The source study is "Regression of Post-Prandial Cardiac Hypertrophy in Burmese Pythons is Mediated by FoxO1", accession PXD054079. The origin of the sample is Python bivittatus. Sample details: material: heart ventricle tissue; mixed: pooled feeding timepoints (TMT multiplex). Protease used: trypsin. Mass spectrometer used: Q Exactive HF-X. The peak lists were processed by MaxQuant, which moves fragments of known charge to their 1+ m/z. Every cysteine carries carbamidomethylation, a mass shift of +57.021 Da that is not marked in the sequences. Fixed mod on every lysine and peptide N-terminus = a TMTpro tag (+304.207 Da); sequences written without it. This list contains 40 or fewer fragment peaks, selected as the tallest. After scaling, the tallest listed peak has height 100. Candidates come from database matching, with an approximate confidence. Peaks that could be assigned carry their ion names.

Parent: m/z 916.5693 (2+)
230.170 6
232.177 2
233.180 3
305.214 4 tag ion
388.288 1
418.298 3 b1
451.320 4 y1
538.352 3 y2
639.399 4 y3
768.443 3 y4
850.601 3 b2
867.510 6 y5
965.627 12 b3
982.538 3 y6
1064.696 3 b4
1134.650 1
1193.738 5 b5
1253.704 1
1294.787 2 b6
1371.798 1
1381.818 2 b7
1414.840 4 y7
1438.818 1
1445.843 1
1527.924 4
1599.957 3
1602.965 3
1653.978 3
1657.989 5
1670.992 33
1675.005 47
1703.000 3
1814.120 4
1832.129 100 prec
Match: LKDVETSK
Confidence: 0.99
Modifications: only the fixed ones
Chemical formula: C63[13C]21H145N13[15N]6O24
Calculated mass: 1831.1236 Da
Error: +0.2 ppm
Matched intensity: 57%
Bond coverage: 7 of 7
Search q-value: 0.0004